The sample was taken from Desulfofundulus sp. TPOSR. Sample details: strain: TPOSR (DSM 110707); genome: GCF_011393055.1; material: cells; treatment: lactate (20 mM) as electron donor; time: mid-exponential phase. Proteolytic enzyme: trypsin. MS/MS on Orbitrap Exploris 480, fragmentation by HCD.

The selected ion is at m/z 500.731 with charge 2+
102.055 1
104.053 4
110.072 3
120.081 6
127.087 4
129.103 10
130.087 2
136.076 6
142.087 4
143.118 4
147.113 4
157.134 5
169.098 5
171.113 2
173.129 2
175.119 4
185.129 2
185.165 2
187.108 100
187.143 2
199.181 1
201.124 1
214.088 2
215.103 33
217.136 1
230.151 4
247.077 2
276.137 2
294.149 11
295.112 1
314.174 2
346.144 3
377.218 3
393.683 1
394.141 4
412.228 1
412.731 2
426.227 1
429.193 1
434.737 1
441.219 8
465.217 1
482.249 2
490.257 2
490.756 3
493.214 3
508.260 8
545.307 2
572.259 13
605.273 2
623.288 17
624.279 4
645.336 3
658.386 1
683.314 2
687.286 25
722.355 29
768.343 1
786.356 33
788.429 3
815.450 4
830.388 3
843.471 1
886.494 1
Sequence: DVVDMFM(+15.99)K, 0.99
PTMs: oxidation on M7 | Molecular formula: C43H69N9O14S2 | Calculated mass: 999.4405 Da | Bond coverage: 6 of 7 | Observed mass: 999.447 Da | Residues whose order the peaks leave open: D1-V2
Fragment annotation:
104.05 → imm. M
120.08 → imm. F
129.10 → y1-H2O+
130.09 → y1-NH3+
147.11 → y1+
187.11 → a2+
215.10 → b2+
230.15 → y2-CH4SO+
247.08 → internal DM
276.14 → y2-H2O+
294.15 → y2+
295.11 → internal FM(+15.99)
314.17 → b3+
346.14 → internal VDM
377.22 → y3-CH4SO+
393.68 → y6++
441.22 → y3+
493.21 → internal VDMF
508.26 → y4-CH4SO+
572.26 → y4+
623.29 → y5-CH4SO+
687.29 → y5+
722.36 → y6-CH4SO+
768.34 → y6-H2O+
786.36 → y6+